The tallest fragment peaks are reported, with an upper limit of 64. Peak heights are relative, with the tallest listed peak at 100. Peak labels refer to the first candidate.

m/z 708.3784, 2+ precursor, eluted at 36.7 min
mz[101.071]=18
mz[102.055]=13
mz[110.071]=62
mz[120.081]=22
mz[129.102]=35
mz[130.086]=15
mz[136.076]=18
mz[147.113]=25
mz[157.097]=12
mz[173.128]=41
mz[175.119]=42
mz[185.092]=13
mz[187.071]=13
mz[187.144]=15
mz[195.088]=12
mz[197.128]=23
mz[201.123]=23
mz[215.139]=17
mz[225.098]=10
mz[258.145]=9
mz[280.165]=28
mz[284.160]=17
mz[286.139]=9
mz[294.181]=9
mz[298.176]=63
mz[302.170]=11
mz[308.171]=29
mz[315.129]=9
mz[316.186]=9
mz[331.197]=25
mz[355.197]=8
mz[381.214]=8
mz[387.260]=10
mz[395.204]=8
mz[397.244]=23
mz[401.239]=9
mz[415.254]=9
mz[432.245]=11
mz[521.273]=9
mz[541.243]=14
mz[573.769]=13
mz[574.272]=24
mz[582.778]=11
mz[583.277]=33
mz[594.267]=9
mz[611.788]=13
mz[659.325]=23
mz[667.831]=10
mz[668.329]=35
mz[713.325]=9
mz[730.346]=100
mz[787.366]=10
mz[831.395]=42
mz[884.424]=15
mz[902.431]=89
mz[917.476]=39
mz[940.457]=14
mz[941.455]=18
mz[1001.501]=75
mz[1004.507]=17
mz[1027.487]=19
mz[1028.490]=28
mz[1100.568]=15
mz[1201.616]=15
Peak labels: 730.346 is y7, 902.431 is y9, 1001.501 is y10, 298.176 is b3-H2O, 831.395 is y8, 175.119 is y1, 197.128 is b2-H2O, 397.244 is b4-H2O, 101.071 is imm Q, 215.139 is b2, 284.160 is int. TTV-H2O, 1100.568 is y11, 1201.616 is y12, 884.424 is y9-H2O, 187.144 is a2, 302.170 is int. TTV, 387.260 is a4, 713.325 is y7-NH3, 316.186 is b3, 415.254 is b4, 401.239 is int. TTVV
Candidate: ITTVVATPGQGTDR, probability 99%
Elemental formula: C59H102N18O22
Monoisotopic mass: 1414.7416 Da
Precursor mass error: +0.5 ppm
Observed mass: 1414.742 Da
Stretches of unproven order: I1-T2, P8-D13

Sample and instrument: The analysed material came from Drosophila melanogaster. Peptides were produced with trypsin as the protease. Tandem mass spectra were obtained on Q Exactive by means of HCD fragmentation.